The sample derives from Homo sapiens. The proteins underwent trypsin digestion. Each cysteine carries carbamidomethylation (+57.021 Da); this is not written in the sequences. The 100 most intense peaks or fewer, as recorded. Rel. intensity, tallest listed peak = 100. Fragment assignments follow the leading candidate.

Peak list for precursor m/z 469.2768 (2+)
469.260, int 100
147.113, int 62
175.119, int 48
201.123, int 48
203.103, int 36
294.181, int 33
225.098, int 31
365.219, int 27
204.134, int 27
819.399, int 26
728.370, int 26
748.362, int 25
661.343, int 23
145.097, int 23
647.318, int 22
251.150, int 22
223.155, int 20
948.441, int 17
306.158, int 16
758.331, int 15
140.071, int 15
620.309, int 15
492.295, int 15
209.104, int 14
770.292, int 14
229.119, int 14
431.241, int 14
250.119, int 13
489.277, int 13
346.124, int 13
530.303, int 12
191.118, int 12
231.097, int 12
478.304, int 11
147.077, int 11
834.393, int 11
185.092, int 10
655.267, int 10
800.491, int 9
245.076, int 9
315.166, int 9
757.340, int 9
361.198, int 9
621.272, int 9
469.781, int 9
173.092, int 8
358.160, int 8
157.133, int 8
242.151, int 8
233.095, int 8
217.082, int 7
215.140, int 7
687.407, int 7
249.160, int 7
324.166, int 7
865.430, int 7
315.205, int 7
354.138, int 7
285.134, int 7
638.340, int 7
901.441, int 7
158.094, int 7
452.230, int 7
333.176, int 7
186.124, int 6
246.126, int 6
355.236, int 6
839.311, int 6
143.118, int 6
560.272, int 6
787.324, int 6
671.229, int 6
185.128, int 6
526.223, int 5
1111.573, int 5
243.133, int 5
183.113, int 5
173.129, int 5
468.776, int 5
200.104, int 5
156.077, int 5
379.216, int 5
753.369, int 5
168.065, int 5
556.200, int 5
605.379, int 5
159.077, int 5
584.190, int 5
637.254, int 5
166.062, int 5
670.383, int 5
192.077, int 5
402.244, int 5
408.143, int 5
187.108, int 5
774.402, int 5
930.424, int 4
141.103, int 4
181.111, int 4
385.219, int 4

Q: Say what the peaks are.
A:
y(1) +K: 147.11
y(2) +G: 204.13
y(3) +E: 333.18
y(6) +QLI: 687.41
y(7) +L: 800.49
b(2) +HL: 251.15
b(3) +Q: 379.22
b(4) +L: 492.30
b(5) +I: 605.38
y(2)-H2O: 186.12
y(2)-NH3: 187.11
y(3)-H2O: 315.17
y(6)-NH3: 670.38
b(3)-H2O: 361.20
a(2): 223.16
internal LQL: 355.24

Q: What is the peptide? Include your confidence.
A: HLQLIEGK
Estimated confidence: 99%

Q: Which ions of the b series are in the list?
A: b2, b3, b4 and b5.

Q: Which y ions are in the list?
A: y1, y2, y3, y6 and y7.

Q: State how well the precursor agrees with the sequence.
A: Computed m/z 469.2769, giving -0.2 ppm error.